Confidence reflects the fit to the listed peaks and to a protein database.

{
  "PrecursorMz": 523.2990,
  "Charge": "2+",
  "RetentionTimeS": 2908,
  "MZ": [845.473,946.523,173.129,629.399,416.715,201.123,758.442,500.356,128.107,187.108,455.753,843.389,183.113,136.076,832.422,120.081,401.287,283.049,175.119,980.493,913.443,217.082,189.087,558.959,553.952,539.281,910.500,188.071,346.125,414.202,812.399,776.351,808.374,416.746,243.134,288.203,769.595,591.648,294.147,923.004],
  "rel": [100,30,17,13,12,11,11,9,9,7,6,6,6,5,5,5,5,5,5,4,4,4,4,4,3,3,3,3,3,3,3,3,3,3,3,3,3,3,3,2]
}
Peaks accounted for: 175.119 [y1 +R], 288.203 [y2 +I], 401.287 [y3 +I], 500.356 [y4 +V], 629.399 [y5 +E], 758.442 [y6 +E], 845.473 [y7 +S], 946.523 [y8 +T], 201.123 [b2 +VT], 183.113 [b2-H2O], 173.129 [a2], 189.087 [internal-TS], 217.082 [internal-SE], 346.125 [internal-SEE]
Sequences that fit:
  VTSEEVIIR	very high
Modifications: none
Elemental formula: C45H80N12O16
Calculated mass: 1044.5815 Da
Bonds covered: 8 of 8
Protein match: Neuroplastin (NPTN, Q9Y639)
Species: Homo sapiens
Neutral mass: 1044.583 Da

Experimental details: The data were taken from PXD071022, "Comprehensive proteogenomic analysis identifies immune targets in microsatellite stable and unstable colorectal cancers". Biological source: Homo sapiens. Conditions of this sample: material: primary tumor tissue (colon); clinical group: colorectal adenocarcinoma; extract: HLA class I peptides (W6/32 immunoprecipitation). Enzyme: none (no digestion step). Acquisition instrument: Orbitrap Ascend.